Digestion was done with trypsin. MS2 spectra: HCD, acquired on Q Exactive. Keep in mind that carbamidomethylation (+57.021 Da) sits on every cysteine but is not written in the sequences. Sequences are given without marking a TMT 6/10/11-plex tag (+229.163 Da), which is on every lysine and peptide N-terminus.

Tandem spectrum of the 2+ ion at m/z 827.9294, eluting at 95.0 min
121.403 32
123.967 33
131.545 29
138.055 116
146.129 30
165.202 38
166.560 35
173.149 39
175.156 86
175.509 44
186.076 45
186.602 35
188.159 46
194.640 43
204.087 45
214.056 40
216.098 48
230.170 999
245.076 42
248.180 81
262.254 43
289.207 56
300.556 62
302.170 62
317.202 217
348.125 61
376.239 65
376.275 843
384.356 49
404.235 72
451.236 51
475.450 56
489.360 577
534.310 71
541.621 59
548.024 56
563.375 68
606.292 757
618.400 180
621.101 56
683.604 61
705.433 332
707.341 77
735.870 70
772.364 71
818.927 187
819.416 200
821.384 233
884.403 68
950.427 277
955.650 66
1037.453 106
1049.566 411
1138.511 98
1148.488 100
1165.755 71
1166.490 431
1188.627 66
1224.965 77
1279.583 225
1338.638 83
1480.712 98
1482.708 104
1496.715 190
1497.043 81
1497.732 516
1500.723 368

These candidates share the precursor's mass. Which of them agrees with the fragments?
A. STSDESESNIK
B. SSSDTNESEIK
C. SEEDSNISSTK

B, which is SSSDTNESEIK.

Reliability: 99%
Ions assigned:
whole tag: 230.170
y1: 376.275
b4: 606.292
y2: 489.360
b9: 1166.490
y7: 1049.566
y4: 705.433
b7: 950.427
b6: 821.384
b10: 1279.583
b1: 317.202
p-NH3 2+: 819.416
p-H2O 2+: 818.927
y3: 618.400
b8: 1037.453
b9-H2O: 1148.488
a9: 1138.511
b5: 707.341
b2: 404.235
a2: 376.239
a1: 289.207
internal TN: 216.098